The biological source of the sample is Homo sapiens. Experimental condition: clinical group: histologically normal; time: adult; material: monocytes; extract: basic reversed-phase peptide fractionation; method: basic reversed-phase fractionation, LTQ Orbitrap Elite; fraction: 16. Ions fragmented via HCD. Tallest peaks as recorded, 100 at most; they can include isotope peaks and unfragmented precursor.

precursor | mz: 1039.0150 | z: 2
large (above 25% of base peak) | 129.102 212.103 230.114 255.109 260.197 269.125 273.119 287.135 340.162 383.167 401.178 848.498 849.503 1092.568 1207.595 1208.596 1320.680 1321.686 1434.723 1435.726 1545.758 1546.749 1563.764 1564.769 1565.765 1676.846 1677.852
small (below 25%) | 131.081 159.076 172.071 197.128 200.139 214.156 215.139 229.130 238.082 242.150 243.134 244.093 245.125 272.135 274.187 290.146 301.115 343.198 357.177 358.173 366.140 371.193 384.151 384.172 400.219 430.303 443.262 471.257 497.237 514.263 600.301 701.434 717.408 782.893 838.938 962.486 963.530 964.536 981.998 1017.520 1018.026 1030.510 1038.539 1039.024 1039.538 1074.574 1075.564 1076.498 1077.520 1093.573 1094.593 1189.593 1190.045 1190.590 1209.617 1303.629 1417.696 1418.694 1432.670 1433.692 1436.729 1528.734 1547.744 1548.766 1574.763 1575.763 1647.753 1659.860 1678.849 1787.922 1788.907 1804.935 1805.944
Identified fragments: y2+ = 260.197, y4+ = 430.303, y6+ = 701.434, y7+ = 848.498, y8+ = 963.530, y9+ = 1092.568, y10+ = 1207.595, y11+ = 1320.680, y12+ = 1434.723, y13+ = 1563.764, y14+ = 1676.846, y17++ = 981.998, b2+ = 172.071, b3+ = 273.119, b4+ = 401.178, b5+ = 514.263, y10-H2O+ = 1189.593, y12-NH3+ = 1417.696, y13-H2O+ = 1545.758, y13-NH3+ = 1546.749, b3-H2O+ = 255.109, b4-H2O+ = 383.167, b4-NH3+ = 384.151, b5-NH3+ = 497.237, a3+ = 245.125, prec-NH3++ = 1030.510, int. GT-CO = 131.081, int. GT = 159.076, int. TQ-H2O = 212.103, int. QI-CO = 214.156, int. IE-CO = 215.139, int. TQ = 230.114, int. QI = 242.150, int. IE = 243.134, int. EN = 244.093, int. GTQ-H2O = 269.125, int. RD = 272.135, int. GTQ = 287.135, int. TQI = 343.198, int. IEN = 357.177, int. QIE = 371.193, int. GTQI = 400.219, b4-H2O+ 13C = 384.172, y7+ 13C = 849.503, y8+ 13C = 964.536, y9+ 13C = 1093.573, y10-H2O+ 13C = 1190.590, y10+ 13C = 1208.596, y11+ 13C = 1321.686, y12-NH3+ 13C = 1418.694, y12+ 13C = 1435.726, y12+ 13C2 = 1436.729, y13-NH3+ 13C = 1547.744, y13+ 13C = 1564.769, y13+ 13C2 = 1565.765, y14+ 13C = 1677.852, y14+ 13C2 = 1678.849
Suggested sequence: [Carbamyl]-AGTQIENIDEDFRDGLKL (confidence 0.99)
Formula: C88H141N25O33
Monoisotopic mass: 2076.0124 Da
Matched intensity: 78%
From protein: Alpha-actinin-4 (ACTN4, O43707)
Position in protein: 67-84
Species: Homo sapiens
Precursor neutral mass: 2076.015 Da